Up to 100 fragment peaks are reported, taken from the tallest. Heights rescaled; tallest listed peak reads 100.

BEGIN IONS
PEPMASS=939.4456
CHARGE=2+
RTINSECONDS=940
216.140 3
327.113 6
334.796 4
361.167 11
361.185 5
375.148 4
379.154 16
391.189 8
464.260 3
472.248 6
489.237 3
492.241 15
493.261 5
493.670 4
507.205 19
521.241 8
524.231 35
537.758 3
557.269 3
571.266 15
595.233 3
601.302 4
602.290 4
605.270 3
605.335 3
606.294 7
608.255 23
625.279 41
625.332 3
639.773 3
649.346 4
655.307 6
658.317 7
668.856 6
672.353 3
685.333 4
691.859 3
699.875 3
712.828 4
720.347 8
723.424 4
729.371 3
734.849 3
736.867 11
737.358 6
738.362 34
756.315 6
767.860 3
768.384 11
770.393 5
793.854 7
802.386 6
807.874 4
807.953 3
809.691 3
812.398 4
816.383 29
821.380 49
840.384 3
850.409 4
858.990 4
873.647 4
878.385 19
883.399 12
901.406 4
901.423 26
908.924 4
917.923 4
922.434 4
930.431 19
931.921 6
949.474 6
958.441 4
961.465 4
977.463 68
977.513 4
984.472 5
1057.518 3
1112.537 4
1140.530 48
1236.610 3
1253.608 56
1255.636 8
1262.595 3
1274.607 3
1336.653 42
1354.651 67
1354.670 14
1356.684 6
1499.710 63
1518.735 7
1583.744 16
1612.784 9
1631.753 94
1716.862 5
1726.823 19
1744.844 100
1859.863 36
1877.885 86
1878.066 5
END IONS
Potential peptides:
  RTVDEGYGVYLTYNLD - near certain, 99%
Modifications: none
Formula: C84H124N20O29
Matched intensity: 69%
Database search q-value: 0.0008
Residues the ladder does not order: R1-D4
Peak assignments: 1744.844 -> b15, 1631.753 -> b14, 1877.885 -> precursor, 977.463 -> b9, 1499.710 -> b13-H2O, 1253.608 -> b11, 821.380 -> b7, 1140.530 -> b10, 1336.653 -> b12-H2O, 625.279 -> y5, 524.231 -> y4, 738.362 -> y6, 816.383 -> b14++, 901.423 -> y7, 608.255 -> y5-NH3, 1726.823 -> b15-H2O, 507.205 -> y4-NH3, 930.431 -> precursor-H2O++, 878.385 -> b8, 492.241 -> int(LTYN), 1354.670 -> b12, 883.399 -> y7-H2O, 361.167 -> y3, 720.347 -> y6-H2O, 658.317 -> b6, 472.248 -> b4, 949.474 -> a9, 1112.537 -> a10, 601.302 -> b5, 807.874 -> b14-NH3++, 1057.518 -> y9, 489.237 -> b9++

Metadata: Protease used: trypsin. Note that the data were acquired on timsTOF Pro with CID fragmentation.